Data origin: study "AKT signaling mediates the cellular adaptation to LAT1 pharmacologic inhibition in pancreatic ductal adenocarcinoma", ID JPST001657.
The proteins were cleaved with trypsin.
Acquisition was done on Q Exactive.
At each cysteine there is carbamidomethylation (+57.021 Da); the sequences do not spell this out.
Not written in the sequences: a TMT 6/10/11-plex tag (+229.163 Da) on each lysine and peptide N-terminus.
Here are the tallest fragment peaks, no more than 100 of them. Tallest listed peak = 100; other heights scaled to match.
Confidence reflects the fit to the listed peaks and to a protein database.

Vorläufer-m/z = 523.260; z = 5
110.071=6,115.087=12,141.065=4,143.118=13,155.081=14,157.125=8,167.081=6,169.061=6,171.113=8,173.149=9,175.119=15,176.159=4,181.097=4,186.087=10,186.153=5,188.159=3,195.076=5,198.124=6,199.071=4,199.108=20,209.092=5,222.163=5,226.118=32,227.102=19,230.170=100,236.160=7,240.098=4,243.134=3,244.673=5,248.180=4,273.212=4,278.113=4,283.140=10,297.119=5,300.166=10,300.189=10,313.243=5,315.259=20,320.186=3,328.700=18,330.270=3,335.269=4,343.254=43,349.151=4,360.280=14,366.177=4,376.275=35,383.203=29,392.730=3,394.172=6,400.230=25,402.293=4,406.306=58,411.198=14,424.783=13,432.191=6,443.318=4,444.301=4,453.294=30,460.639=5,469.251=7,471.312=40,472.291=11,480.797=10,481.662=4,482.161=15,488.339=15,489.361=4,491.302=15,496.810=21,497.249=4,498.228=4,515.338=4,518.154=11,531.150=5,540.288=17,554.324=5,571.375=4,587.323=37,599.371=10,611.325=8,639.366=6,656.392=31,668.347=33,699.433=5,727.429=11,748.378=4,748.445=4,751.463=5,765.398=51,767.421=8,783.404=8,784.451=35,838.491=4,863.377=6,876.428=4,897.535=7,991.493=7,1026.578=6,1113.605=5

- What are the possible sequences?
  * LQQGAGLESPQGQPEPGAAS[Phospho]PQR (confidence 99%)

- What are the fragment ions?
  {"y1": 175.119, "int(GAG)": 186.087, "int(PGA)": 226.118, "whole tag": 230.170, "int(PQG)": 283.140, "a1": 315.259, "b1": 343.254, "y3-NH3": 383.203, "y3": 400.230, "int(PQGQ)": 411.198, "y8(2+)": 432.191, "a2": 443.318, "y4-H3PO4": 469.251, "b2": 471.312, "y5-H3PO4": 540.288, "a3": 571.375, "b3": 599.371, "y6-H3PO4": 611.325, "b4-NH3": 639.366, "b4": 656.392, "y7-H3PO4": 668.347, "a5": 699.433, "b5": 727.429, "y8-H3PO4": 765.398, "b6-NH3": 767.421, "b6": 784.451, "y8": 863.377, "b7": 897.535, "y10-H3PO4": 991.493, "b8": 1026.578, "b9": 1113.605}

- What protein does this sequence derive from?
  Coiled-coil domain-containing protein 86 (CCDC86, Q9H6F5), residues 72 to 94.

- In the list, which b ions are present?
  b1, b2, b3, b4, b5, b6, b7, b8 and b9.

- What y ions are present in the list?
  y1, y3 and y8.